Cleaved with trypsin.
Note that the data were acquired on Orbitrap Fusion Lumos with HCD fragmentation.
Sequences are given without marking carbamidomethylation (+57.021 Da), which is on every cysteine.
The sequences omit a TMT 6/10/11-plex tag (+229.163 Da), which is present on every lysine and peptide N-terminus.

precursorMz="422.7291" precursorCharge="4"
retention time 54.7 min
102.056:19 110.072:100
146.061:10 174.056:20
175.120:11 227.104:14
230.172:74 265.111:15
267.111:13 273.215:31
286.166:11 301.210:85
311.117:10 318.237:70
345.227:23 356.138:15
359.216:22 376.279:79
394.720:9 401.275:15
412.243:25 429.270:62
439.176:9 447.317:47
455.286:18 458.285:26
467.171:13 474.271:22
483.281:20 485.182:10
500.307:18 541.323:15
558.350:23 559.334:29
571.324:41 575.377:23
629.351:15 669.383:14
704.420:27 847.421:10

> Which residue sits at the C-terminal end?
Lysine, written K.

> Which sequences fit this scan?
AQAEW[Dioxidation]HEQAK
Estimated probability: 0.90

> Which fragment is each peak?
ion	m/z
imm E	102.06
imm H	110.07
tag ion	230.17
int HE	267.11
a1	273.22
b1	301.21
int W[Dioxidation]H	356.14
y1	376.28
a2	401.28
b2-NH3	412.24
b2	429.27
y2	447.32
int EW[Dioxidation]H-H2O	467.17
b3-NH3	483.28
int EW[Dioxidation]H	485.18
b3	500.31
y3-NH3	558.35
y3	575.38
b4	629.35
y4	704.42
b5	847.42